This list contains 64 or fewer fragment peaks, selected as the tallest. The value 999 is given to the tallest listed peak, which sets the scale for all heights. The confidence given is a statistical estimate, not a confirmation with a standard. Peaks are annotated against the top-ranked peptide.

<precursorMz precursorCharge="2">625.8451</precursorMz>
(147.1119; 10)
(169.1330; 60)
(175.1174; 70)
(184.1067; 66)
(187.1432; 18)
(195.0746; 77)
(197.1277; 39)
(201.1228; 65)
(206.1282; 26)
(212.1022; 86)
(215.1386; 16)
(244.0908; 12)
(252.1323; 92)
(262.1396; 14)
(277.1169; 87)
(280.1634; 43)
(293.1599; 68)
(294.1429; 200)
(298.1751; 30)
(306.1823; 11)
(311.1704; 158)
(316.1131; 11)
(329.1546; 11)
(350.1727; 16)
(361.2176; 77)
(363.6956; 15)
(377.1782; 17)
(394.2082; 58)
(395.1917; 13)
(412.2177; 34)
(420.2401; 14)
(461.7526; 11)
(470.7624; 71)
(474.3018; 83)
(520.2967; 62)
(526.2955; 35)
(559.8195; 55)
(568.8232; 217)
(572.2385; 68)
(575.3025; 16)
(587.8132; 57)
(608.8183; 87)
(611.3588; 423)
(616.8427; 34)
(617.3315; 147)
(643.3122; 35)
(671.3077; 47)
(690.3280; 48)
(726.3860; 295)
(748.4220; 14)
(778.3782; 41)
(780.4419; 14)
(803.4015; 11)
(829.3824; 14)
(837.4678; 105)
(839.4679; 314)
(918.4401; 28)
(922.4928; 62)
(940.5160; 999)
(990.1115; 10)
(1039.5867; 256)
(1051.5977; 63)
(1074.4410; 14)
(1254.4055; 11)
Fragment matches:
| m/z | ion |
|---|---|
| 169.1330 | PV-CO internal |
| 175.1174 | y1 |
| 184.1067 | a2 |
| 187.1432 | TL-CO internal |
| 195.0746 | b2-NH3 |
| 197.1277 | PV internal |
| 201.1228 | VT internal |
| 212.1022 | b2 |
| 215.1386 | TL internal |
| 280.1634 | PVT-H2O internal |
| 293.1599 | b3-H2O |
| 294.1429 | b3-NH3 |
| 298.1751 | PVT internal |
| 306.1823 | y5^2+ |
| 311.1704 | b3 |
| 361.2176 | y3 |
| 363.6956 | y6^2+ |
| 394.2082 | b4-H2O |
| 395.1917 | b4-NH3 |
| 412.2177 | b4 |
| 420.2401 | y7^2+ |
| 461.7526 | y8-H2O^2+ |
| 470.7624 | y8^2+ |
| 474.3018 | y4 |
| 520.2967 | y9^2+ |
| 559.8195 | y10-H2O^2+ |
| 568.8232 | y10^2+ |
| 611.3588 | y5 |
| 616.8427 | p-H2O^2+ |
| 617.3315 | p-NH3^2+ |
| 726.3860 | y6 |
| 839.4679 | y7 |
| 940.5160 | y8 |
| 1039.5867 | y9 |
Possible peptides:
  NPVTLDHLSVR, confident, 99%
Modifications: none
Monoisotopic mass: 1249.6779 Da
Precursor mass error: -1.8 ppm
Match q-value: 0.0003
Protein match: Small nuclear ribonucleoprotein SmD1b (SMD1B, Q9SY09)
Location: 51-61
Measured neutral mass: 1249.676 Da
Probable second peptide in the scan: GRDENVSAEDLDAELDK [z=3] - y1 147.1119, y2 262.1396, b3 329.1546, b5 572.2385, y5 575.3025, b6 671.3077, y6 690.3280, b8 829.3824, y8 918.4401

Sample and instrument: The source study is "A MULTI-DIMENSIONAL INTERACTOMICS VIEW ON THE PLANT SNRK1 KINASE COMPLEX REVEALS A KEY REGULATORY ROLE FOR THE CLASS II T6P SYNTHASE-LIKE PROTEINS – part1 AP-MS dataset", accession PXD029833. Organism: Arabidopsis thaliana. The enzyme used for digestion was trypsin.